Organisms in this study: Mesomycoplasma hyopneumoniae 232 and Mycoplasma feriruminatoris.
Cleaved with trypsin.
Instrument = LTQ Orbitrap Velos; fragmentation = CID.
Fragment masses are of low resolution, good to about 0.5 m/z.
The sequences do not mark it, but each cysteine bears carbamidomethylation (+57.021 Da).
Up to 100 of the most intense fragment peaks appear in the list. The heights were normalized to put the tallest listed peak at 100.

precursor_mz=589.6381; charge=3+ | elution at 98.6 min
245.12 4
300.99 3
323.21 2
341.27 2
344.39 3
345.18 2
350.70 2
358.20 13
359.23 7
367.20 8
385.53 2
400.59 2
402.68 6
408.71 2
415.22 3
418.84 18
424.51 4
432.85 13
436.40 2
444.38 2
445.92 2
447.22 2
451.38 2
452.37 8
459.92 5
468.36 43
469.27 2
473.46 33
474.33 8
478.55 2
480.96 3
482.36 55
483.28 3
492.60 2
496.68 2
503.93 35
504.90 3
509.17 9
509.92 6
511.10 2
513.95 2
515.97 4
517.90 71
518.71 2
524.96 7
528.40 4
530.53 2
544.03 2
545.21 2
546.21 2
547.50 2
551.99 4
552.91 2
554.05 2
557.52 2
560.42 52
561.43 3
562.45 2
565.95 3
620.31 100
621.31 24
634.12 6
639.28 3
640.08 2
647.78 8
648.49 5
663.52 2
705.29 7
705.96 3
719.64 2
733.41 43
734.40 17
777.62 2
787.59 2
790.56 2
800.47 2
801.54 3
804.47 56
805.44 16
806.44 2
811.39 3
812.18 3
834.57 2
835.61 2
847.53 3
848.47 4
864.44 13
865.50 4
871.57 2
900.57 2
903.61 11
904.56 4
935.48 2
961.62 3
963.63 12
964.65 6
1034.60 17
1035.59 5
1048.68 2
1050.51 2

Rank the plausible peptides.
1) YRNWPFVAIFDPNK - 99%

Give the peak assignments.
* 358.20 = y3
* 367.20 = y6++
* 432.85 = b6++
* 452.37 = y8++
* 473.46 = y4 or b7-H2O++
* 482.36 = b7++
* 509.17 = b8-H2O++ or b8-NH3++
* 517.90 = b8++
* 620.31 = y5 or b4
* 733.41 = y6
* 734.40 = y6 isotope
* 804.47 = y7
* 805.44 = y7 isotope
* 864.44 = b6
* 865.50 = b6 isotope
* 903.61 = y8
* 904.56 = y8 isotope
* 963.63 = b7
* 964.65 = b7 isotope
* 1034.60 = b8
* 1035.59 = b8 isotope

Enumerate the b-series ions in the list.
b6, b7 and b8.

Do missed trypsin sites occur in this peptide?
Yes; the enzyme missed 1, after R2.

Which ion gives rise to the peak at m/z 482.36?
The ion observed at m/z 482.36 is b7++. It represents the first 7 residues (YRNWPFV), charge 2+.

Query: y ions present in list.
y3, y6, y7 and y8.